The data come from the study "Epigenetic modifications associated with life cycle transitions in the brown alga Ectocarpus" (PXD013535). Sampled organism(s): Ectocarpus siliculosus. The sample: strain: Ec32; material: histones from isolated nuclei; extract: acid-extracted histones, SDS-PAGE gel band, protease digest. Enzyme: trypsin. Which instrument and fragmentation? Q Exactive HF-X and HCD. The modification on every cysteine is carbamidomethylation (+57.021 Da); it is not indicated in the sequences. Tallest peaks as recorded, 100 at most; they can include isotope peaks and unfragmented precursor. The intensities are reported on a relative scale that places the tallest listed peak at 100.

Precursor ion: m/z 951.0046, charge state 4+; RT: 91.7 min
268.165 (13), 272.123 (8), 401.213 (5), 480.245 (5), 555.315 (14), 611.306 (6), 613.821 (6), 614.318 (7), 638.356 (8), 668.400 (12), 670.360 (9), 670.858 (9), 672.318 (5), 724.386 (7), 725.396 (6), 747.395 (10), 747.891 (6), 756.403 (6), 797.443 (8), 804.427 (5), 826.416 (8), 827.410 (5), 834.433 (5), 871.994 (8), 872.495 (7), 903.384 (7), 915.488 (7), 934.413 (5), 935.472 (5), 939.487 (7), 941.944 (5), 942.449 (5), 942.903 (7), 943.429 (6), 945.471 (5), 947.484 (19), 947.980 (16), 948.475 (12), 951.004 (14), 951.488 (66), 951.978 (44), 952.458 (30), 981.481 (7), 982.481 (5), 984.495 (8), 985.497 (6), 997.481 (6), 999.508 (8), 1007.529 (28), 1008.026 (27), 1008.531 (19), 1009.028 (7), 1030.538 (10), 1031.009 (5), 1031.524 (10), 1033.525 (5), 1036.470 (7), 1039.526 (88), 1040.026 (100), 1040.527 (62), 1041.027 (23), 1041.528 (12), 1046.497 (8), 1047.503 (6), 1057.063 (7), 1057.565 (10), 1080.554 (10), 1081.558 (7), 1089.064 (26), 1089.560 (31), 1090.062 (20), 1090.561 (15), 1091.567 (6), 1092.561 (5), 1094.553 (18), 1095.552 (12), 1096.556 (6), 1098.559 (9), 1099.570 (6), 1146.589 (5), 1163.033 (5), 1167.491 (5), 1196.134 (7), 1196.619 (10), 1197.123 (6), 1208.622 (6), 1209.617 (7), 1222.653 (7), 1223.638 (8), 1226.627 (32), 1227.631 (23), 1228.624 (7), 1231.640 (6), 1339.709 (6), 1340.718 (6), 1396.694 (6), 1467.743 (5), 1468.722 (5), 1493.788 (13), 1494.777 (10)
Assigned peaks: 1094.553 y9 | 1222.653 y10 | 1396.694 y12 | 1467.743 y13 | 947.484 y17++ | 1039.526 y19++ | 1089.064 y20++ | 1196.134 y22++ | 1231.640 y23++ | 272.123 b3 | 555.315 b6 | 668.400 b7 | 797.443 b8 | 999.508 b10 | 1098.559 b11 | 1226.627 b12 | 1339.709 b13 | 915.488 y17-CH4SO++ | 1007.529 y19-CH4SO++ | 1030.538 y19-H2O++ | 1031.009 y19-NH3++ | 1057.063 y20-CH4SO++ | 981.481 b10-H2O | 1080.554 b11-H2O | 1208.622 b12-H2O | 1209.617 b12-NH3 | 1493.788 b15-H2O | 951.004 parent++++ | 611.306 int. PSPTVE | 947.980 y17++ M+1 | 948.475 y17++ M+2 | 982.481 b10-H2O M+1 | 1008.026 y19-CH4SO++ M+1 | 1008.531 y19-CH4SO++ M+2 | 1009.028 y19-CH4SO++ M+3 | 1040.026 y19++ M+1 | 1040.527 y19++ M+2 | 1041.027 y19++ M+3 | 1057.565 y20-CH4SO++ M+1 | 1081.558 b11-H2O M+1 | 1089.560 y20++ M+1 | 1090.062 y20++ M+2 | 1090.561 y20++ M+3 | 1095.552 y9 M+1 | 1096.556 y9 M+2 | 1099.570 b11 M+1 | 1227.631 b12 M+1 | 1228.624 b12 M+2 | 1340.718 b13 M+1
Peptide call: VGDLGLLEDSVQIATIVPSPTVEASSKPIYM(ox)QTTPK (0.99)
Mods: oxidation on M31; Intensity explained: 64%; Bond coverage: 16 of 35; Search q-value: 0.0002; Species: Ectocarpus siliculosus; Residues the ladder does not order: V1-D3, L4-L6, D9-S10, T15-I16, P18-S19, P20-E23, P28-K36